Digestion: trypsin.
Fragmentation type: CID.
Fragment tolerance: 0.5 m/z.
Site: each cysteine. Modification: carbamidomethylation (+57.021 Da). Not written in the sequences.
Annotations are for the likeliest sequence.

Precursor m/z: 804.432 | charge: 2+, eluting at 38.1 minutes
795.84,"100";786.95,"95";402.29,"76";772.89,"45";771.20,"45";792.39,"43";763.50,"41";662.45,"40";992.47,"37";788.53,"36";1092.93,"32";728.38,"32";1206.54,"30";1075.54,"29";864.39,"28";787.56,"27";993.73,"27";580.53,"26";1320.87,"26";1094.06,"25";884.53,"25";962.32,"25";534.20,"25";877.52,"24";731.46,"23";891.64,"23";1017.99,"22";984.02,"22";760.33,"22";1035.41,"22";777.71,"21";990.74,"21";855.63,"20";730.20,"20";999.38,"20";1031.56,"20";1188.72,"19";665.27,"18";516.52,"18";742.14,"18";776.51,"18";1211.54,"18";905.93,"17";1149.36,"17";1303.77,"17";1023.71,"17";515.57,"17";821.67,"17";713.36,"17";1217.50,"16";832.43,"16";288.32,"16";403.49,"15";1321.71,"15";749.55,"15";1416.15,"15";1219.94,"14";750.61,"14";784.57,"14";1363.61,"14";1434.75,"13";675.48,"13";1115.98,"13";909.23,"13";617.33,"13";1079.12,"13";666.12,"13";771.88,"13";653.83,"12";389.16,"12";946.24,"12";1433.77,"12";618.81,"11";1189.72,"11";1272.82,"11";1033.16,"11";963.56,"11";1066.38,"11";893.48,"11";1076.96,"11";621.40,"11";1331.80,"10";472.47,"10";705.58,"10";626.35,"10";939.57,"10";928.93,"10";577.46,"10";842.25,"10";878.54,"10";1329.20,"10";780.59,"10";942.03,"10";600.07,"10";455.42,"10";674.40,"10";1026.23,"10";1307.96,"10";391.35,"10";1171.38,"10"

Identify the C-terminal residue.
The residue is arginine (R).

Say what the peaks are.
288.32: y(2), 402.29: y(3), 662.45: y(5), 776.51: y(6), 877.52: y(7), 990.74: y(8), 674.40: y(11)++, 389.16: b(3), 731.46: b(6), 832.43: b(7), 1206.54: b(10), 1433.77: b(12), 713.36: b(6)-H2O, 1075.54: b(9)-H2O, 1188.72: b(10)-H2O, 795.84: parent-H2O++, 403.49: y(3) M+1, 878.54: y(7) M+1, 1189.72: b(10)-H2O M+1

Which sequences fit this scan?
M[Oxidation]LQQTLTNFINLR
Confidence: very high

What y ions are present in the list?
y2, y3, y5, y6, y7, y8 and y11.

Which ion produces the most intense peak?
The peak at m/z 795.84 is assigned to parent-H2O++, which represents the whole peptide after loss of water.

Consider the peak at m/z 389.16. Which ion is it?
The ion b(3) gives the peak at m/z 389.16; it corresponds to the first 3 residues (MLQ), charge 1+.

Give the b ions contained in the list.
b3, b6, b7, b10 and b12.